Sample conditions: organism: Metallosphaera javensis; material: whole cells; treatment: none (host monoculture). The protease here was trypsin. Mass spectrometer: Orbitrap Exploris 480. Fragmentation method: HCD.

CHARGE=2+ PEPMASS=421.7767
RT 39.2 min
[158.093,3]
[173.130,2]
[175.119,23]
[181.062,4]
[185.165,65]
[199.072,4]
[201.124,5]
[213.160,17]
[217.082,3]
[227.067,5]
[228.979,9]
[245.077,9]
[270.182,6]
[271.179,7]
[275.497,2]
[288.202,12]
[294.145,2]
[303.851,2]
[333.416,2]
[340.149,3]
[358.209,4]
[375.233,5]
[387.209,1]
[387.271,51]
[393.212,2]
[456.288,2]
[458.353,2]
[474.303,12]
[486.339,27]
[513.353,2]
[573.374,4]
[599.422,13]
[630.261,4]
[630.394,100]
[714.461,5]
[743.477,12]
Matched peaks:
  175.119 y1
  288.202 y2
  375.233 y3
  474.303 y4
  573.374 y5
  630.394 y6
  743.477 y7
  213.160 b2
  270.182 b3
  158.093 y1-NH3
  271.179 y2-NH3
  358.209 y3-NH3
  456.288 y4-H2O
  185.165 a2
  173.130 internal-SL-CO
  201.124 internal-SL
Peptide call: VIGVVSLR (0.99)
Explained intensity: 65%; Bonds covered: 7 of 7; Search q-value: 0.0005